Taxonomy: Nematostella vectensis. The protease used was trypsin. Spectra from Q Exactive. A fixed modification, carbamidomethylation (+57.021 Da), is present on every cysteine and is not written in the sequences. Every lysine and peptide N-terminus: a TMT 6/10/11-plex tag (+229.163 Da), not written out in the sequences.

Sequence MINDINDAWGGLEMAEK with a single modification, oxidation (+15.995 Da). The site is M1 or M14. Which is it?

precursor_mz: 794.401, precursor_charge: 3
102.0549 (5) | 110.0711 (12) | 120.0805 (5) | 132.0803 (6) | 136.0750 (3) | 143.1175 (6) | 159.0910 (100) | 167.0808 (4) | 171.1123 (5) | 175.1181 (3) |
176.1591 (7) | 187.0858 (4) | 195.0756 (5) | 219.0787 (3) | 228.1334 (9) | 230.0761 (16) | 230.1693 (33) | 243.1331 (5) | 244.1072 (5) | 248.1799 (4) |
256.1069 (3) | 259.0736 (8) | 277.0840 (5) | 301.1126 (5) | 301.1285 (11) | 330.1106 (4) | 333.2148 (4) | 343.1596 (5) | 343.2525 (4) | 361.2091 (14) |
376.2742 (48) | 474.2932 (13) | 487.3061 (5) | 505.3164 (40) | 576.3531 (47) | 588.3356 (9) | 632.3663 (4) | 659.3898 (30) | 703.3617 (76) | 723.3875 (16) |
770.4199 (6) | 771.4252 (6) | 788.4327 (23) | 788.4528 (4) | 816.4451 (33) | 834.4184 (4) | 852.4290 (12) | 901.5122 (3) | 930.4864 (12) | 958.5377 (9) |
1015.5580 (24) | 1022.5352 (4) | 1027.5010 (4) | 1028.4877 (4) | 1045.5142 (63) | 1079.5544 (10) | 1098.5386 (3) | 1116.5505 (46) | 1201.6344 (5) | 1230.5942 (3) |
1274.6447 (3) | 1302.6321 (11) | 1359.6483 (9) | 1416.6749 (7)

With the modification at M14, the peptide reads MINDINDAWGGLEM[Oxidation]AEK. Supporting ion data: b4 at 703.3617, b7 at 1045.5142 and b8 at 1116.5505. Fit: M14, not M1.

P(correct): 99%
Ion assignments:
y1 +K	376.2742
y2 +E	505.3164
y3 +A	576.3531
y4 +M[Oxidation]	723.3875
y5 +E	852.4290
y7 +GL	1022.5352
y8 +G	1079.5544
b1 +M	361.2091
b2 +I	474.2932
b3 +N	588.3356
b4 +D	703.3617
b5 +I	816.4451
b6 +N	930.4864
b7 +D	1045.5142
b8 +A	1116.5505
b9 +W	1302.6321
b10 +G	1359.6483
b11 +G	1416.6749
y2-18	487.3061
y4-64	659.3898
y5-64	788.4327
y5-18	834.4184
y6-64	901.5122
y7-64	958.5377
y8-64	1015.5580
y9-64	1201.6344
b7-18	1027.5010
b7-17	1028.4877
b8-18	1098.5386
a1	333.2148
a5	788.4528
internal GL-28	143.1175
internal GL	171.1123
internal M[Oxidation]A	219.0787
internal IN	228.1334
internal ND	230.0761
internal LE	243.1331
internal WG	244.1072
internal EM[Oxidation]-18	259.0736
internal EM[Oxidation]	277.0840
internal NDA	301.1126
internal WGG	301.1285
internal IND	343.1596
imm(E)	102.0549
imm(W)	159.0910
cleaved tag	230.1693